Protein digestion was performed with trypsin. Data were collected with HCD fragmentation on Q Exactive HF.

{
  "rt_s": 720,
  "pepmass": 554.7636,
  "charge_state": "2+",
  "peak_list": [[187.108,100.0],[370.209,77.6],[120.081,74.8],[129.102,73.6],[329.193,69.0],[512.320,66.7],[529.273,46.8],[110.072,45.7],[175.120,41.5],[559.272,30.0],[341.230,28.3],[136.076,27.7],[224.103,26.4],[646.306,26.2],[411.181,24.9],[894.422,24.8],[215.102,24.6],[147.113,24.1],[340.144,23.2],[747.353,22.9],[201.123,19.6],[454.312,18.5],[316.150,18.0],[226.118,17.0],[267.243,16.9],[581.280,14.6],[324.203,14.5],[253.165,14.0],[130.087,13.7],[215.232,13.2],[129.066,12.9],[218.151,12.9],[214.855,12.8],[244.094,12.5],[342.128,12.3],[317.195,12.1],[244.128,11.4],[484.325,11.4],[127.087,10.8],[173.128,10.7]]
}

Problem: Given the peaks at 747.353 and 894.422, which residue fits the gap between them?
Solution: The step is 147.069; phenylalanine (F) has residue mass 147.068 and matches it.

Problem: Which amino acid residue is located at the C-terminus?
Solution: Residue: lysine (K).

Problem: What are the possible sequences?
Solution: DVFTSPEDAK, probability 0.99

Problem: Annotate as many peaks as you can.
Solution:
mz,ion
147.11,y1
218.15,y2
559.27,y5
646.31,y6
747.35,y7
894.42,y8
215.10,b2
129.10,y1-H2O
130.09,y1-NH3
201.12,y2-NH3
316.15,y3-NH3
187.11,a2
342.13,PED internal
120.08,Imm-F

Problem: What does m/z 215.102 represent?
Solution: Identity of m/z 215.102: b2 - the first 2 residues (DV), charge 1+.

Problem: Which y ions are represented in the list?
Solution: y1, y2, y5, y6, y7 and y8.